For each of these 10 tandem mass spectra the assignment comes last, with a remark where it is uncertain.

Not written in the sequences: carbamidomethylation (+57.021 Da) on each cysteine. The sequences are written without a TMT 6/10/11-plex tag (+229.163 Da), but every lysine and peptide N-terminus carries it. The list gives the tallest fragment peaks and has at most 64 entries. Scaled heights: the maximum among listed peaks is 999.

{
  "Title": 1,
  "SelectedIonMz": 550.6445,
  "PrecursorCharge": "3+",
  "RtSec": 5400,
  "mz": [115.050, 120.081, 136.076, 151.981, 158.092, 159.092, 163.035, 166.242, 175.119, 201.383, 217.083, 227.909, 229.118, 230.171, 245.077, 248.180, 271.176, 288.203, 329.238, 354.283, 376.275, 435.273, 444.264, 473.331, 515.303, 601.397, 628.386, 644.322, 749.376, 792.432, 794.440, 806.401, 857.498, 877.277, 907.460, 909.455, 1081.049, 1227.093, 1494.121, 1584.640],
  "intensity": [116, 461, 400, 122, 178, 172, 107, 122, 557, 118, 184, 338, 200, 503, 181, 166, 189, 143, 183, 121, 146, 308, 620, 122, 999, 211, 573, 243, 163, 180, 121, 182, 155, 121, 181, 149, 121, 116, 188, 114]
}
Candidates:
* VDALIDEIDFLR isolated at M+2 - very strong
Molecular formula: C72[13C]4H123N16[15N]O23; Matched intensity: 59%; Bond coverage: 9 of 11; Stretches of unproven order: E7-D9
Interpreted peaks: 515.303 b3+, 444.264 b2+, 628.386 b4+, 175.119 y1+, 230.171 whole tag, 120.081 immonium F, 435.273 y3+, 229.118 ID internal, 271.176 y2-NH3+, 217.083 DE-CO internal, 329.238 b1+, 907.460 y7+, 245.077 DE internal, 792.432 y6+, 158.092 y1-NH3+, 288.203 y2+

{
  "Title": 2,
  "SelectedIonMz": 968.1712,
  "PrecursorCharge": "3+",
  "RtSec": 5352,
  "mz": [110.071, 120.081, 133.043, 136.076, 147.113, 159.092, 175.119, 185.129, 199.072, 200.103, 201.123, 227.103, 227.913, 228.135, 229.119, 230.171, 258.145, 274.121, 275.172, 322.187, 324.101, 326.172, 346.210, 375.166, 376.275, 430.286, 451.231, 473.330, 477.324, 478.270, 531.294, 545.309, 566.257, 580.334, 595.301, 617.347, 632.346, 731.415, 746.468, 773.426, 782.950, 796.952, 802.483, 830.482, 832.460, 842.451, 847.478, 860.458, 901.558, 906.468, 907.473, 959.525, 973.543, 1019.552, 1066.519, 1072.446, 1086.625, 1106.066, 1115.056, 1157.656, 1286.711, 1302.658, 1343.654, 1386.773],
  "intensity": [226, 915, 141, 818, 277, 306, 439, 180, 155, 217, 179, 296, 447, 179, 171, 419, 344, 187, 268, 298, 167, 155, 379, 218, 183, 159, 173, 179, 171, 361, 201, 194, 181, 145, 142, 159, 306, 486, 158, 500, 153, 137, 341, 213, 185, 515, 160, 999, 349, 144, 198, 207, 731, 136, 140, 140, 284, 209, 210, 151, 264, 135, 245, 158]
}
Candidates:
* LTTLSGVQEESALCYLLQVDEFR isolated at M+2 - strong
Molecular formula: C125[13C]4H207N30[15N]O42S; Matched intensity: 28%; Bond coverage: 8 of 22; Stretches of unproven order: L1-G6, Q8-Y15, L17-V19
Interpreted peaks: 120.081 immonium F, 136.076 immonium Y, 175.119 y1+, 230.171 whole tag, 901.558 b7+, 258.145 LSG internal, 802.483 b6+, 322.187 y2+, 907.473 y7+ iso1, 566.257 y4+, 451.231 y3+, 906.468 y7+, 133.043 immonium C(cam), 1019.552 y8+

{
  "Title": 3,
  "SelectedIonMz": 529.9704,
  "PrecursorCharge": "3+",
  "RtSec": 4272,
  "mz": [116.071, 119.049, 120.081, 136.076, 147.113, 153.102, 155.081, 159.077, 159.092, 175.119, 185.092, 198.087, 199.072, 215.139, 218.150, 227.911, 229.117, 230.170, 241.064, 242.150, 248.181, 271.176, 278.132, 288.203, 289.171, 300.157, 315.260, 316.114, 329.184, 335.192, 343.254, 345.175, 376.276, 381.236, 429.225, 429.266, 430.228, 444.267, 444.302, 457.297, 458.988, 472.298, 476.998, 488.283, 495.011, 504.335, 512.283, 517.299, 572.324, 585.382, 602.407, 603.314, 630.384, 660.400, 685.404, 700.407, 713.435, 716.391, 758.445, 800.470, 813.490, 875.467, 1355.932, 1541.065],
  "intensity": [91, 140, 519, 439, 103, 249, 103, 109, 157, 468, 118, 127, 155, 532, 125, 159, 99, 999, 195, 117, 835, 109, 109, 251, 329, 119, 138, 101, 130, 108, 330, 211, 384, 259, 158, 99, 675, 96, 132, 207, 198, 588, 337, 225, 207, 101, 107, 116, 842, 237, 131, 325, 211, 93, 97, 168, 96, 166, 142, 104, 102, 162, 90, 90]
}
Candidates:
* LELQSALDAEIR isolated at M+1 - very strong
Molecular formula: C66[13C]4H120N17[15N]O23; Matched intensity: 32%; Bond coverage: 10 of 11; Stretches of unproven order: A9-E10
Interpreted peaks: 230.170 whole tag, 472.298 b2+, 175.119 y1+, 343.254 b1+, 603.314 y5+, 288.203 y2+, 585.382 b3+, 488.283 y4+, 716.391 y6+, 429.225 y8-NH3++, 315.260 a1+, 444.302 a2+, 329.184 LQS internal, 300.157 ALD internal, 271.176 y2-NH3+, 800.470 b5+, 316.114 DAE internal, 713.435 b4+

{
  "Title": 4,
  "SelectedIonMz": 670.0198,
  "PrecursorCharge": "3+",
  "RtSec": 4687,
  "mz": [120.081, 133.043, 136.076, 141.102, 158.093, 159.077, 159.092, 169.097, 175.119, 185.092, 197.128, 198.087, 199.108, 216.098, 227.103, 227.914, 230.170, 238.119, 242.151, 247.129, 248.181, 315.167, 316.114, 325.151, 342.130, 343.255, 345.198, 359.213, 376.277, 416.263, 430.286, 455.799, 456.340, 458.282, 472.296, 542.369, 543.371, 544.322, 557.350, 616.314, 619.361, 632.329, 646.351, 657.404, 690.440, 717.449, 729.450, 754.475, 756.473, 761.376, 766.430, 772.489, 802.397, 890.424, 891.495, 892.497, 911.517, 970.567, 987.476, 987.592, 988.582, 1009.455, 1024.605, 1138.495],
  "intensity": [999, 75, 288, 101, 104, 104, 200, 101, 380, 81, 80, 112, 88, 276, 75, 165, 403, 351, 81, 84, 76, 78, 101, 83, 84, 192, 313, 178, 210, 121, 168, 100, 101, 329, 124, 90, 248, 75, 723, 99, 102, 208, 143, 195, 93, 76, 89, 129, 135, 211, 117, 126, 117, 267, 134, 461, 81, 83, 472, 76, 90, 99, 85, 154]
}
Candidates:
* ELCFDDELVLQQLR isolated at M+1 - very strong
Molecular formula: C85[13C]4H144N21[15N]O28S; Matched intensity: 29%; Bond coverage: 10 of 13; Stretches of unproven order: F4-D6, Q12-L13
Interpreted peaks: 120.081 immonium F, 230.170 whole tag, 175.119 y1+, 632.329 b3+, 657.404 y5+, 359.213 b1+, 1138.495 b7+, 756.473 y6+, 472.296 b2+, 416.263 y3+, 158.093 y1-NH3+, 1009.455 b6+, 133.043 immonium C(cam), 544.322 y4+

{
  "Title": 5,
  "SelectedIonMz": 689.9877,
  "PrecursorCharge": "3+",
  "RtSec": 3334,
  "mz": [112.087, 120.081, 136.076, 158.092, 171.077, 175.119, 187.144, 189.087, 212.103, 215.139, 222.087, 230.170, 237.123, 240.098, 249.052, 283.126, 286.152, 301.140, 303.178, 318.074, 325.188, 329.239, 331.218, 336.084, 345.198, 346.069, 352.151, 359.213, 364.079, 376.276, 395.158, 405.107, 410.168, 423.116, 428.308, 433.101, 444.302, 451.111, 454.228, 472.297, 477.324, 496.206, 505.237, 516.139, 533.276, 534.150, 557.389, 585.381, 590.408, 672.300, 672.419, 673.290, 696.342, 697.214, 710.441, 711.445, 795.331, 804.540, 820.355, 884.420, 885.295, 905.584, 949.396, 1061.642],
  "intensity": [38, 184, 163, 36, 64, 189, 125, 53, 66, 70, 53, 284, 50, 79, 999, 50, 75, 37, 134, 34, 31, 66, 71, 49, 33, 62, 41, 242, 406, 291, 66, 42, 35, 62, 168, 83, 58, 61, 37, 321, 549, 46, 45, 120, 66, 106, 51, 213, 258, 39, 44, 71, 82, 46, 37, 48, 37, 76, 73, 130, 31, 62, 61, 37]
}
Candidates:
* VVPGQFDDADSSDSENR isolated at M+1 - weak
Interpreted peaks: 230.170 whole tag, 175.119 y1+, 120.081 immonium F, 428.308 b2+, 329.239 b1+, 711.445 b5+ iso1, 505.237 y4+, 112.087 immonium R-NH3, 710.441 b5+, 158.092 y1-NH3+

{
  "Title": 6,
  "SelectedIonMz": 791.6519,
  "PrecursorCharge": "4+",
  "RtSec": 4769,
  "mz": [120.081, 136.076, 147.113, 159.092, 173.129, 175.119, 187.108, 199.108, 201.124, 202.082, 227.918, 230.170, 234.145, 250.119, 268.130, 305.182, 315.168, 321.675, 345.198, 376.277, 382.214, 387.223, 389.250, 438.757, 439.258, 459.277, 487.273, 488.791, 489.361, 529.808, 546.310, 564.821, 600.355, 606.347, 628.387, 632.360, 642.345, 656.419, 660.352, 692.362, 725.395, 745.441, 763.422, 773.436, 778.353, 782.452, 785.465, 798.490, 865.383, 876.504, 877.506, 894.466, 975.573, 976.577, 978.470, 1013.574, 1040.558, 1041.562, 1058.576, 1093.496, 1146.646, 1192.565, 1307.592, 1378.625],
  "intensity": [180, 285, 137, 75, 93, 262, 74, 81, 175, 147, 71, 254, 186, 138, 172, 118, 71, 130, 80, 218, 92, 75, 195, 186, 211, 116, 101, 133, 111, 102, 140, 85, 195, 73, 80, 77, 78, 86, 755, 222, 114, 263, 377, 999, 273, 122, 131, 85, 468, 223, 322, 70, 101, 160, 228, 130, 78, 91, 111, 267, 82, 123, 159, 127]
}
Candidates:
* TQSNLPTSLEGLSNLADVDLSCNDLTR isolated at M+1 - very strong
Molecular formula: C128[13C]4H221N36[15N]O50S; Matched intensity: 46%; Bond coverage: 14 of 26; Stretches of unproven order: T1-Q2, P6-S8, L9-L15, C22-D24, L25-T26
Interpreted peaks: 773.436 b5+, 660.352 b4+, 865.383 y7+, 778.353 y6+, 1093.496 y9+, 745.441 a5+, 175.119 y1+, 230.170 whole tag, 978.470 y8+, 389.250 y3+, 1307.592 y11+, 546.310 b3+, 1378.625 y12+, 1192.565 y10+, 459.277 b2+, 1058.576 b8+, 1041.562 b8-H2O+ iso1, 642.345 b4-H2O+, 1040.558 b8-H2O+, 632.360 a4+, 315.168 SNL internal

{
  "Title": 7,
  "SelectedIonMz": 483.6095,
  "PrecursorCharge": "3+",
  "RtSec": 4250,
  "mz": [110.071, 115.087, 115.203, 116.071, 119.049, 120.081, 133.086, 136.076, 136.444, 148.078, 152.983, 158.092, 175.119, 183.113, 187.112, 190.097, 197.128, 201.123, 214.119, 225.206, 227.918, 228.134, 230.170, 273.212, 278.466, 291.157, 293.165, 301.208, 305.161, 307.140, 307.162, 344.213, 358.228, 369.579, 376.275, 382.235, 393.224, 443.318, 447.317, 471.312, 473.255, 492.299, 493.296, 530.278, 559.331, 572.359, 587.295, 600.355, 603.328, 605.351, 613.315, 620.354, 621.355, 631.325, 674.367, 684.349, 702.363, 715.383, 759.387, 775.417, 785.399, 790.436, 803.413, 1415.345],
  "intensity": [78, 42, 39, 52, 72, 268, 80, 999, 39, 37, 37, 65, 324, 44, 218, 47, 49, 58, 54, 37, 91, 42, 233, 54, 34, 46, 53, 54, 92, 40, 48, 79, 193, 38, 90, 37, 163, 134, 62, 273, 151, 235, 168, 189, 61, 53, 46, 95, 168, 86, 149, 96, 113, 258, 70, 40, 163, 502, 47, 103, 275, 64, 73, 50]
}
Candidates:
* AGLEDLQVAFR isolated at M+1 - very strong
Molecular formula: C62[13C]4H107N16[15N]O19; Matched intensity: 37%; Bond coverage: 8 of 10; Stretches of unproven order: Q7-V8, A9-F10
Interpreted peaks: 715.383 b5+, 175.119 y1+, 471.312 b3+, 120.081 immonium F, 230.170 whole tag, 358.228 b2+, 603.328 y5-NH3+, 393.224 y3+, 443.318 a3+, 621.355 y5+ iso1, 620.354 y5+, 600.355 b4+, 305.161 y2-NH3+, 158.092 y1-NH3+, 301.208 b1+, 273.212 a1+, 572.359 a4+

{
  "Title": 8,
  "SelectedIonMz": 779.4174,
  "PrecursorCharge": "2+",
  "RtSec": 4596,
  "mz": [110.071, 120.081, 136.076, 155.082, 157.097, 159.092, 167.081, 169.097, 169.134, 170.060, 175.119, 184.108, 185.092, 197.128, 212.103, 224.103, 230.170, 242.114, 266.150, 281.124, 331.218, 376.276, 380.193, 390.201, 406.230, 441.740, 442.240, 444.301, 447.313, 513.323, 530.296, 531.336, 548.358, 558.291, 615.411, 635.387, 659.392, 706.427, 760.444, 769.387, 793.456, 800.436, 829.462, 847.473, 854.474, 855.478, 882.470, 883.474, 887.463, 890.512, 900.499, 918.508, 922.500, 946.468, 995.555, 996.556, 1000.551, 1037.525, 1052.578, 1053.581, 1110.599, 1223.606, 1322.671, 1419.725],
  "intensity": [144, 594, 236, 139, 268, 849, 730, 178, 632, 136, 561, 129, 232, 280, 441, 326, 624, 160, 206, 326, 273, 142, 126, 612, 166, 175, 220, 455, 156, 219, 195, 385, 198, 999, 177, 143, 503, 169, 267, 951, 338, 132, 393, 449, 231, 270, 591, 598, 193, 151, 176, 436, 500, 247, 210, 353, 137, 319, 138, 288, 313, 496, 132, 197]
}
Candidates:
* CPAPNLLGGPSVF - very strong
Molecular formula: C68[13C]4H113N16[15N]O19S; Matched intensity: 35%; Bond coverage: 6 of 12; Cleavage: one end was not made by the enzyme; Stretches of unproven order: P2-A3, P4-N5, G9-F13
Interpreted peaks: 558.291 b3+, 769.387 b5+, 230.170 whole tag, 390.201 b1+, 883.474 b6+ iso1, 120.081 immonium F, 882.470 b6+, 212.103 GGP internal, 224.103 GPS-H2O internal, 1053.581 y11-H2O+, 854.474 a6+, 995.555 b7+, 266.150 PAP internal, 530.296 a3+, 242.114 GPS internal, 1052.578 b8+, 1000.551 y10+, 380.193 PAPN internal

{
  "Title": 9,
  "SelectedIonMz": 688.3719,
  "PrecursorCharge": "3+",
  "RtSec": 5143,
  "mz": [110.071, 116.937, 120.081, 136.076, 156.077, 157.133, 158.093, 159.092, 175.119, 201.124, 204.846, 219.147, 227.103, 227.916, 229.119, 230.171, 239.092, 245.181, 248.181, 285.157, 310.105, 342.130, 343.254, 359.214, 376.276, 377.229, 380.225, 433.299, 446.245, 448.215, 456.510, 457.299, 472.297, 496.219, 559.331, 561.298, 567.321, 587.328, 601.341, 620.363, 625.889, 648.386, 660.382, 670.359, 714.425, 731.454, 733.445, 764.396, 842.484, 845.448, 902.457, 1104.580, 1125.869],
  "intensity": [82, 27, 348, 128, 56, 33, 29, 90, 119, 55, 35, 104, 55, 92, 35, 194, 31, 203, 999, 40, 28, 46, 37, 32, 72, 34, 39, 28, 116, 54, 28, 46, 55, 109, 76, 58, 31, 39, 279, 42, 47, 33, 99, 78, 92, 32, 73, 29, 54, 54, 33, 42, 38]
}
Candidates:
* ELELQFDLGNLLASDR isolated at M+1 - very strong
Molecular formula: C88[13C]4H149N22[15N]O30; Matched intensity: 31%; Bond coverage: 10 of 15; Stretches of unproven order: F6-D7, G9-L11, A13-D15
Interpreted peaks: 120.081 immonium F, 601.341 b3+, 230.171 whole tag, 175.119 y1+, 714.425 b4+, 561.298 y5+, 472.297 b2+, 842.484 b5+, 448.215 y4+, 845.448 y8+, 1104.580 b7+, 285.157 LGN internal, 359.214 b1+, 158.093 y1-NH3+

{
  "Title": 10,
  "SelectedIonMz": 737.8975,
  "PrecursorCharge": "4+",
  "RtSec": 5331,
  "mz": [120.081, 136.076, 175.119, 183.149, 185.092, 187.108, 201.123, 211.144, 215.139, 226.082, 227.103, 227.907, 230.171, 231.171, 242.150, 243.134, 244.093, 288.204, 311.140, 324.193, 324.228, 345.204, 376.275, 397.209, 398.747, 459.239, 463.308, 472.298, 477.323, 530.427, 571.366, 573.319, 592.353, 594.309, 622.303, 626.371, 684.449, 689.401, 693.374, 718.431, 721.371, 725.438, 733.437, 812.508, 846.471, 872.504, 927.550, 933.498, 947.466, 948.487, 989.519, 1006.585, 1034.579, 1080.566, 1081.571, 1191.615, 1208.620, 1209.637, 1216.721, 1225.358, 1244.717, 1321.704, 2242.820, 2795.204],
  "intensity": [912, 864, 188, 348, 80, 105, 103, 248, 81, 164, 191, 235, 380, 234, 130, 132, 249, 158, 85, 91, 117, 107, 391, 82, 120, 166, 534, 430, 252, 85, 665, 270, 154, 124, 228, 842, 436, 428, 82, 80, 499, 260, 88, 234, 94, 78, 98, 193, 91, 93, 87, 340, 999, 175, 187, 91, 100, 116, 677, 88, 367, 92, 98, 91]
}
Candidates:
* IEVLQNELDDVQLQFSEQSTLIR isolated at M+2 - very strong
Molecular formula: C126[13C]4H213N32[15N]O44; Matched intensity: 27%; Bond coverage: 11 of 22; Stretches of unproven order: I1-E2, N6-Q12, E17-L21
Interpreted peaks: 120.081 immonium F, 571.366 b3+, 684.449 b4+, 472.298 b2+, 230.171 whole tag, 812.508 b5+, 933.498 y8+, 175.119 y1+, 1081.571 y9+ iso1, 1080.566 y9+, 288.204 y2+, 1208.620 y10+, 846.471 y7+, 1321.704 y11+, 1191.615 y10-NH3+

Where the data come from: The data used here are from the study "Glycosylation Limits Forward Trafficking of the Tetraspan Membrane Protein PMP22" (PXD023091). Material from Homo sapiens was analysed. Experimental condition: strain: HEK293; material: cell lysate; treatment: anti-myc co-immunoprecipitation (PMP22 bait); extract: anti-myc immunoprecipitate; method: TMT 6-plex, MudPIT LC-MS/MS. enzyme=trypsin. For these spectra the fragmentation method was HCD.